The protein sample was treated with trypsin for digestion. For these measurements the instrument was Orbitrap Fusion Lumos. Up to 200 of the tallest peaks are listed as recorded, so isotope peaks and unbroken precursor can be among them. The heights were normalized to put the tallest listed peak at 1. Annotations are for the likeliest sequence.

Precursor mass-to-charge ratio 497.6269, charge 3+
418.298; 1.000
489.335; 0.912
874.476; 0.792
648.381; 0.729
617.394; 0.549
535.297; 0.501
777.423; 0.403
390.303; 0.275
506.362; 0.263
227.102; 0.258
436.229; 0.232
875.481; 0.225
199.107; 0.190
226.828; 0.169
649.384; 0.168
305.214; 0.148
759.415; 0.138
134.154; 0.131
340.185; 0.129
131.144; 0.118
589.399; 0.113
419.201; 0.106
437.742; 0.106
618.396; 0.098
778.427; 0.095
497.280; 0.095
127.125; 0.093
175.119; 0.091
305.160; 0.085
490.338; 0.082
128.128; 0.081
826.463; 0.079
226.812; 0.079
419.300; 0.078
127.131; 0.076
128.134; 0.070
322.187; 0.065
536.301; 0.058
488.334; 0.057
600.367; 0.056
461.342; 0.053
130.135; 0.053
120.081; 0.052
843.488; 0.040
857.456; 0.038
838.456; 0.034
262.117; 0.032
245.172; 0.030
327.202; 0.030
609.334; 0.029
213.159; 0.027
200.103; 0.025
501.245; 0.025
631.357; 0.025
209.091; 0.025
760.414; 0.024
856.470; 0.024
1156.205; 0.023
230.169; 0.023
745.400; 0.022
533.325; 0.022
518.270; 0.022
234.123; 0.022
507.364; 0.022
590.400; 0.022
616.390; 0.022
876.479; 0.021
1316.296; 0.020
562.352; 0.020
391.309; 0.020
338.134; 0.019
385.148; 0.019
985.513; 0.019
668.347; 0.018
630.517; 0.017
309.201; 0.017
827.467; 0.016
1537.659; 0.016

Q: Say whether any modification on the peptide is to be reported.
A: Yes, specifically a TMTpro tag on the N-terminus.

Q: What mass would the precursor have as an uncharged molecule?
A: Taking the proton mass 1.00728 off the m/z and then multiplying by 3 gives 1489.859 Da.

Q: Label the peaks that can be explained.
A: F immonium = 120.08, reporter ion = 127.13, reporter ion = 127.13, reporter ion = 128.13, reporter ion = 128.13, reporter ion = 130.14, reporter ion = 131.14, reporter ion = 134.15, y1 = 175.12, PE-CO internal = 199.11, AQ internal = 200.10, PE-H2O internal = 209.09, LV internal = 213.16, PE internal = 227.10, NF-CO internal = 234.12, NF internal = 262.12, y2-NH3 = 305.16, tag ion = 305.21, y2 = 322.19, LVN internal = 327.20, PEL internal = 340.19, a1 = 390.30, a1 isotope = 391.31, b1 = 418.30, y3-NH3 = 419.20, b1 isotope = 419.30, y3 = 436.23, y7^2 = 437.74, a2 = 461.34, b2 = 489.34, b2 isotope = 490.34, y4-NH3 = 518.27, y4 = 535.30, y4 isotope = 536.30, a3 = 589.40, a3 isotope = 590.40, b3-NH3 = 600.37, b3 = 617.39, b3 isotope = 618.40, y5-NH3 = 631.36, y5 = 648.38, y5 isotope = 649.38, y6-H2O = 759.42, y6-H2O isotope = 760.41, y6 = 777.42, y6 isotope = 778.43, b5-NH3 = 826.46, b5-NH3 isotope = 827.47, b5 = 843.49, y7-H2O = 856.47, y7-NH3 = 857.46, y7 = 874.48, y7 isotope = 875.48, y7 2nd isotope = 876.48, y8-NH3 = 985.51

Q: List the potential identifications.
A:
1. [TMTpro]-IAQPELVNFR (confidence 0.99)

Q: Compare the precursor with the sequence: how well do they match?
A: Computed m/z 497.6265, giving +0.7 ppm error.